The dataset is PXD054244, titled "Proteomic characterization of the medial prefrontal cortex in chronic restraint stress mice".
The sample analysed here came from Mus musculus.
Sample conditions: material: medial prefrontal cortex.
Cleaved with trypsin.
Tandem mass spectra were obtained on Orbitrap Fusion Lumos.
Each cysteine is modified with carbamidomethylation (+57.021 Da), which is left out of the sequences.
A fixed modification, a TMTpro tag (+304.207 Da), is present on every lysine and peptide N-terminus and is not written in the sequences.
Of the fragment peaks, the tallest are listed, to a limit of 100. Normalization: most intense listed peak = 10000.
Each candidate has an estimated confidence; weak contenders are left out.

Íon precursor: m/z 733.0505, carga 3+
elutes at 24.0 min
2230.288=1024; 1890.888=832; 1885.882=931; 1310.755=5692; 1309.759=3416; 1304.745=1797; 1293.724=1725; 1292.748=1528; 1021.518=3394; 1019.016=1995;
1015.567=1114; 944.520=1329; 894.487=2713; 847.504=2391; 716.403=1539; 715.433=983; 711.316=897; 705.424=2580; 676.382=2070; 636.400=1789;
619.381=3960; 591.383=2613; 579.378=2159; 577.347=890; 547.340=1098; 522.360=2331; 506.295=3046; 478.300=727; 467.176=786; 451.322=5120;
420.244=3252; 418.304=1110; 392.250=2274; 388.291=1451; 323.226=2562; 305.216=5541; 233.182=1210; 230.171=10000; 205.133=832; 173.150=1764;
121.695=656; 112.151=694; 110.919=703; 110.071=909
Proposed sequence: LFDM[Oxidation]SAFM[Oxidation]AGPGNAK - 0.90
Mods: oxidation on M4 and oxidation on M8 | Calculated monoisotopic mass: 2196.1204 Da | Bonds covered: 5 of 14 | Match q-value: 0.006 | Neutral mass: 2196.130 Da | Residues the ladder does not order: F2-A9, G10-G12
What each peak is:
  451.322 y1
  522.360 y2
  636.400 y3
  847.504 y6
  418.304 b1
  619.381 y3-NH3
  676.382 y4-NH3
  305.216 cleaved tag